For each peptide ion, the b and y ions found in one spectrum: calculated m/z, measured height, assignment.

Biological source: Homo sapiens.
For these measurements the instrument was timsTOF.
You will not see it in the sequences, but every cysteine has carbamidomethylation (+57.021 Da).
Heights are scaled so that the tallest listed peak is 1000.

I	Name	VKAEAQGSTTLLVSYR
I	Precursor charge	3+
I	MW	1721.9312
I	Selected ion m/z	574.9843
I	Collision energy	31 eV
#ProductMz;Rel. Int.;label
342.687;806;b(7)++
425.214;481;y(3)
524.283;550;y(4)
637.367;650;y(5)
750.451;1000;y(6)
771.400;281;b(8)
851.499;431;y(7)
952.546;381;y(8)
973.495;56;b(10)
1096.600;337;y(10)
END

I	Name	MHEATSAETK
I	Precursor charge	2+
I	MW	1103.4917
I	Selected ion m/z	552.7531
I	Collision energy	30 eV
#ProductMz;Rel. Int.;label
269.107;828;b(2)
398.149;748;b(3)
469.186;576;b(4)
535.272;535;y(5)
636.320;667;y(6)
707.357;434;y(7)
836.400;636;y(8)
857.346;1000;b(8)
958.393;91;b(9)
973.458;434;y(9)
END

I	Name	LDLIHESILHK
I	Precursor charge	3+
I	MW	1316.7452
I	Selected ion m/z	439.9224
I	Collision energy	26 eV
#ProductMz;Rel. Int.;label
284.172;867;y(2)
342.202;758;b(3)
397.256;664;y(3)
432.240;992;y(7)++
545.324;1000;y(9)++
592.345;305;b(5)
597.372;688;y(5)
602.838;867;y(10)++
721.388;320;b(6)
726.414;961;y(6)
808.420;312;b(7)
863.473;367;y(7)
921.504;328;b(8)
976.557;250;y(8)
END

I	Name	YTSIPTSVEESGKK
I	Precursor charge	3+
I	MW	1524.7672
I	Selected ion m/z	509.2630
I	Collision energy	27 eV
#ProductMz;Rel. Int.;label
265.118;992;b(2)
332.229;1000;y(3)
352.150;312;b(3)
388.711;440;y(7)++
419.261;536;y(4)
432.227;288;y(8)++
465.234;80;b(4)
531.277;928;y(10)++
548.304;504;y(5)
587.819;480;y(11)++
631.335;976;y(12)++
677.346;640;y(6)
681.859;816;y(13)++
776.415;336;y(7)
863.447;280;y(8)
964.495;608;y(9)
1061.547;384;y(10)
1174.631;520;y(11)
END

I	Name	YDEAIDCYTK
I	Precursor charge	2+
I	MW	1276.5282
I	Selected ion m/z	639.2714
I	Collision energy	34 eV
#ProductMz;Rel. Int.;label
248.160;212;y(2)
279.098;648;b(2)
408.140;414;b(3)
411.224;267;y(3)
479.177;205;b(4)
571.254;231;y(4)
592.261;205;b(5)
686.281;1000;y(5)
799.365;710;y(6)
867.319;333;b(7)
870.403;494;y(7)
999.445;245;y(8)
1030.382;245;b(8)
1114.472;242;y(9)
1131.430;190;b(9)
END

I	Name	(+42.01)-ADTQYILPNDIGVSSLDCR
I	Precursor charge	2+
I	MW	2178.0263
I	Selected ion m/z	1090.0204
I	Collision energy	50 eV
#ProductMz;Rel. Int.;label
335.150;686;y(2)
450.177;203;y(3)
458.188;1000;b(4)
621.251;902;b(5)
650.293;531;y(5)
734.336;867;b(6)
737.325;629;y(6)
836.393;482;y(7)
847.420;175;b(7)
893.415;273;y(8)
1006.499;448;y(9)
1235.568;154;y(11)
1332.621;399;y(12)
END

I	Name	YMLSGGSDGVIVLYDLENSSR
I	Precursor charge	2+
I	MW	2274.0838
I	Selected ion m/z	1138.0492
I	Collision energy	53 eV
#ProductMz;Rel. Int.;label
349.183;702;y(3)
408.195;619;b(3)
463.226;631;y(4)
696.302;607;b(7)
705.353;1000;y(6)
868.351;738;b(9)
967.419;607;b(10)
983.443;274;y(8)
1195.595;274;y(10)
END

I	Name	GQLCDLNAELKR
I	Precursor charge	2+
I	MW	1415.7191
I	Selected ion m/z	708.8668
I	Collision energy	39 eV
#ProductMz;Rel. Int.;label
299.171;426;b(3)
303.214;879;y(2)
416.298;593;y(3)
545.341;787;y(4)
574.229;648;b(5)
616.378;694;y(5)
687.313;167;b(6)
730.421;1000;y(6)
843.505;472;y(7)
958.532;879;y(8)
1118.562;667;y(9)
1231.646;343;y(10)
END

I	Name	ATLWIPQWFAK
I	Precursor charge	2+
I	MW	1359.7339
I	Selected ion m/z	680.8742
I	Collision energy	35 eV
#ProductMz;Rel. Int.;label
551.298;571;y(4)
679.356;607;y(5)
776.409;1000;y(6)
889.493;679;y(7)
1075.572;560;y(8)
END

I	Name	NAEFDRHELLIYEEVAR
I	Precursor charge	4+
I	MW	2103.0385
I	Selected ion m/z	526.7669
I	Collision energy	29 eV
#ProductMz;Rel. Int.;label
345.224;372;y(3)
474.267;342;y(4)
500.218;1000;b(8)++
556.760;457;b(9)++
603.310;472;y(5)
613.302;256;b(10)++
669.844;312;b(11)++
766.373;548;y(6)
870.385;95;b(7)
879.457;367;y(7)
992.541;181;y(8)
END